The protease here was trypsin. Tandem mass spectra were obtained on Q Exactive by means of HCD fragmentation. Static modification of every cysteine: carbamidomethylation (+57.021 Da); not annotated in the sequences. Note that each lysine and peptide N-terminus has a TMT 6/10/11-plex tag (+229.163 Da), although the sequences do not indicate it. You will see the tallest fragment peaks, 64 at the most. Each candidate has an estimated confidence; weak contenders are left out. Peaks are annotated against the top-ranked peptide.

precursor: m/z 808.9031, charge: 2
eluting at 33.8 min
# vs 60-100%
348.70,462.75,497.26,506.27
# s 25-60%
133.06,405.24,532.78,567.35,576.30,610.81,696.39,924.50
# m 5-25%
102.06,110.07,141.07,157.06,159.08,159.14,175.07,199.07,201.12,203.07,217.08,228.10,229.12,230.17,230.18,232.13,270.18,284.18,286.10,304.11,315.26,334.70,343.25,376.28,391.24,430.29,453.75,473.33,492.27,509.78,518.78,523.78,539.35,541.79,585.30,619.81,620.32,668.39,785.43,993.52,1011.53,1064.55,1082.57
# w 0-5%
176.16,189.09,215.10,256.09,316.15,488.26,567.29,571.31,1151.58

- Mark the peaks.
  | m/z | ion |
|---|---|
| 102.06 | immonium E |
| 110.07 | immonium H |
| 133.06 | y(1) |
| 141.07 | internal SA-H2O |
| 157.06 | internal SS-H2O |
| 159.08 | internal SA |
| 175.07 | internal SS |
| 189.09 | internal SE-CO |
| 199.07 | internal SE-H2O |
| 201.12 | internal LD-CO |
| 203.07 | internal DS |
| 215.10 | y(2)-NH3 |
| 217.08 | internal SE |
| 229.12 | internal LD |
| 230.17 | whole tag |
| 232.13 | y(2) |
| 286.10 | internal SSE-H2O |
| 304.11 | internal SSE |
| 315.26 | a(1) |
| 316.15 | internal LDS |
| 343.25 | b(1) |
| 430.29 | b(2) |
| 453.75 | b(6)-H2O(2+) |
| 462.75 | b(6)(2+) |
| 497.26 | b(7)-H2O(2+) |
| 506.27 | b(7)(2+) |
| 532.78 | b(8)-H2O(2+) |
| 539.35 | a(3) |
| 541.79 | b(8)(2+) |
| 567.35 | b(3) |
| 576.30 | b(9)-H2O(2+) |
| 585.30 | b(9)(2+) |
| 619.81 | b(10)-H2O(2+) |
| 620.32 | b(10)-H2O(2+) iso1 |
| 668.39 | a(4) |
| 696.39 | b(4) |
| 924.50 | b(6) |
| 993.52 | b(7)-H2O |
| 1011.53 | b(7) |
| 1064.55 | b(8)-H2O |
| 1082.57 | b(8) |
| 1151.58 | b(9)-H2O |

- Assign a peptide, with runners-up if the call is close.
  ISHELDSASSEVN (99%)